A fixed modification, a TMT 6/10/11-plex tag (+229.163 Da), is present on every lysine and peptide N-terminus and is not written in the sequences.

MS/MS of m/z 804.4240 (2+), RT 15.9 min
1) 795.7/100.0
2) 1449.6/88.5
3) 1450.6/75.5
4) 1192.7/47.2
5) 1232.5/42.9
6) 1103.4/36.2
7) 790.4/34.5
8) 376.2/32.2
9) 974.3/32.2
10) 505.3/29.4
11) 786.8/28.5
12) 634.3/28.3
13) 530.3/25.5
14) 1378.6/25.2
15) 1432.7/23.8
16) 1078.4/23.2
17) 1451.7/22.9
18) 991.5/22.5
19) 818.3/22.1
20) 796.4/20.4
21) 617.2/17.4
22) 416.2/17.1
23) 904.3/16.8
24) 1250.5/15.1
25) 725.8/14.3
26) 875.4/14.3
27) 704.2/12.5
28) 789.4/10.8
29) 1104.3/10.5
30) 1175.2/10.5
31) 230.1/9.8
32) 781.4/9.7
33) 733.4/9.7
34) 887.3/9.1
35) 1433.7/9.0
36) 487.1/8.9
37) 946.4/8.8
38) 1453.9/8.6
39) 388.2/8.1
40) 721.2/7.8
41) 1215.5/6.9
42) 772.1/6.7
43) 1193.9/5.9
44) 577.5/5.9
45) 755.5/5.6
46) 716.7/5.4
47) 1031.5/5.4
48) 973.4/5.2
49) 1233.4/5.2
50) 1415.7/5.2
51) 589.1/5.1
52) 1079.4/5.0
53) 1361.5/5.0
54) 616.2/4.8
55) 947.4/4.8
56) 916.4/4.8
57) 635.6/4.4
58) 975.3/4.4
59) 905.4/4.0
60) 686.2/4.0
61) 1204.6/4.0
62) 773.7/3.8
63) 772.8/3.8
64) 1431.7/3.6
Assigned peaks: {"376.2": "y1+", "388.2": "a1+", "416.2": "b1+", "505.3": "y2+", "530.3": "b2+", "589.1": "a3+", "616.2": "y3-H2O+", "617.2": "b3+", "634.3": "y3+", "686.2": "b4-H2O+", "704.2": "b4+", "733.4": "y4+", "790.4": "y5+", "795.7": "prec-H2O++", "818.3": "b5+", "875.4": "b6+", "887.3": "y6-NH3+", "904.3": "y6+", "905.4": "y6+ iso1", "946.4": "a7+", "973.4": "y7-H2O+", "974.3": "b7+", "975.3": "b7+ iso1", "991.5": "y7+", "1078.4": "y8+", "1079.4": "y8+ iso1", "1103.4": "b8+", "1104.3": "b8+ iso1", "1192.7": "y9+", "1204.6": "a9+", "1215.5": "b9-NH3+", "1232.5": "b9+", "1233.4": "b9+ iso1"}
Candidate: WNSSNGVEEK
Conf.: 0.99
Chemical formula: C64[13C]8H112N16[15N]2O23 | Monoisotopic mass: 1606.8357 Da | Precursor mass error: -1.4 ppm | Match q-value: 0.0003 | From protein: Telomeric repeat-binding factor 2 (TERF2, Q15554) | Protein positions: 453-462

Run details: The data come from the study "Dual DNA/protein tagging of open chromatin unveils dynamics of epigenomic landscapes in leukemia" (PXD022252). The sample was obtained from Homo sapiens. The sample: material: nuclear lysate; extract: streptavidin enrichment of biotin-tagged chromatin proteins. The sample was digested using trypsin. Instrument and fragmentation method: LTQ Orbitrap, CID. Fragment masses are of low resolution, good to about 0.5 m/z.